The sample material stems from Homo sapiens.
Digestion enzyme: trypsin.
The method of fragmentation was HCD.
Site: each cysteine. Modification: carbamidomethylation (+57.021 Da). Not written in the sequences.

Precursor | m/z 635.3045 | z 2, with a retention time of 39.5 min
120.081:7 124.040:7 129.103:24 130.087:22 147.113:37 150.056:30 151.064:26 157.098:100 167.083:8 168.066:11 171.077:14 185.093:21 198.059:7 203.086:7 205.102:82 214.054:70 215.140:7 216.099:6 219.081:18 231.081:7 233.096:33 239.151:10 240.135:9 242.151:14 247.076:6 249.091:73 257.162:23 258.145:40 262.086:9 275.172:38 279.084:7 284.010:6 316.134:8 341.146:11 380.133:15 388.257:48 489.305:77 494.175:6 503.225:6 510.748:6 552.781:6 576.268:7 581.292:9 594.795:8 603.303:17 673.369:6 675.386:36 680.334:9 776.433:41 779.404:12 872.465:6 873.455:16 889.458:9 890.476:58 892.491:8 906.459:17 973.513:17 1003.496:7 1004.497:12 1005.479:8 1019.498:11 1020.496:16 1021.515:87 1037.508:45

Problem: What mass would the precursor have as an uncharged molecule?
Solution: Subtract 1.00728 from the m/z and multiply the result by 2: 1268.594 Da.

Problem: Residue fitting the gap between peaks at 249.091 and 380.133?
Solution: A residue mass of 131.040, that of methionine (M), matches the observed gap of 131.042.

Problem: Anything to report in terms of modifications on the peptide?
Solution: Yes. Modification(s): oxidation on M2.

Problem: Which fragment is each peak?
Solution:
147.11 → y1
275.17 → y2
388.26 → y3
489.31 → y4
675.39 → y5
776.43 → y6
890.48 → y7
1021.52 → y8
249.09 → b2
380.13 → b3
494.18 → b4
129.10 → y1-18
130.09 → y1-17
257.16 → y2-18
258.15 → y2-17
872.47 → y7-18
873.46 → y7-17
1004.50 → y8-17
576.27 → y9-17^2
185.09 → b2-64
231.08 → b2-18
316.13 → b3-64
603.30 → p-64^2
215.14 → internal TL
216.10 → internal NT
242.15 → internal LQ
279.08 → internal M[+15.9949]M
503.23 → internal NTWT

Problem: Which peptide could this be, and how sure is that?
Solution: TM[+15.9949]MNTWTLQK
Chance of being right: 90%
Runners-up: TMM[+15.9949]NTWTLQK [5%]

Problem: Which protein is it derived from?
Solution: Endoplasmic reticulum aminopeptidase 1 (ERAP1, Q9NZ08), residues 519 to 528.

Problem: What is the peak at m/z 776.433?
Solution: The peak at m/z 776.433 is the ion y6, which here means the last 6 residues (TWTLQK), charge 1+.

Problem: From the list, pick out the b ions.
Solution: b2, b3 and b4.